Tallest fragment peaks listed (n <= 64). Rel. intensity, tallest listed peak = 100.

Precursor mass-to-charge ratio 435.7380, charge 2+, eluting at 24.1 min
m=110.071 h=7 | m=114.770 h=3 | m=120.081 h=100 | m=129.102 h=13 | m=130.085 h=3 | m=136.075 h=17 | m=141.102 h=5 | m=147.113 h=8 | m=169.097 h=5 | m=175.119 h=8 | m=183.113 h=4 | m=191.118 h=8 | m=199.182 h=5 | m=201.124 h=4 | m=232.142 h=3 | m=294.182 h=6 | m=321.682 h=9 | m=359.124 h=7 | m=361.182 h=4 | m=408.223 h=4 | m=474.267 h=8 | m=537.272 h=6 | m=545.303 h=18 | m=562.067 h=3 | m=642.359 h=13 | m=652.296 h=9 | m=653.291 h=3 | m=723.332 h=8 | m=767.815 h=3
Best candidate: IDPALEGR
Assignment confidence: secure, 99%
Runners-up: none in contention
Modifications: none; Chemical formula: C37H63N11O13; Calculated mass: 869.4607 Da; Explained intensity: 23%; Backbone bonds with an ion: 6 of 7; Source protein: Cadherin-related family member 2 (CDHR2, Q9BYE9); Termini: one end was not made by the enzyme; Order not shown by the fragments: I1-D2
Peak annotations:
m=110.071 h=7 (unassigned) | m=114.770 h=3 (unassigned) | m=120.081 h=100 (unassigned) | m=129.102 h=13 (unassigned) | m=130.085 h=3 (unassigned) | m=136.075 h=17 (unassigned) | m=141.102 h=5 (unassigned) | m=147.113 h=8 (unassigned) | m=169.097 h=5 (unassigned) | m=175.119 h=8 (y1) | m=183.113 h=4 (unassigned) | m=191.118 h=8 (unassigned) | m=199.182 h=5 (unassigned) | m=201.124 h=4 (a2) | m=232.142 h=3 (y2) | m=294.182 h=6 (unassigned) | m=321.682 h=9 (y6²⁺) | m=359.124 h=7 (unassigned) | m=361.182 h=4 (y3) | m=408.223 h=4 (unassigned) | m=474.267 h=8 (y4) | m=537.272 h=6 (unassigned) | m=545.303 h=18 (y5) | m=562.067 h=3 (unassigned) | m=642.359 h=13 (y6) | m=652.296 h=9 (unassigned) | m=653.291 h=3 (unassigned) | m=723.332 h=8 (unassigned) | m=767.815 h=3 (unassigned)

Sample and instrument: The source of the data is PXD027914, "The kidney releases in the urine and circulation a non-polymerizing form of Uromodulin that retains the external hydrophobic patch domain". The sample comes from Homo sapiens. Sample conditions: material: urine; method: Orbitrap Exploris 480, FAIMS 3 compensation voltages, 180 min gradient. The digesting enzyme was trypsin. The experiment used HCD for fragmentation.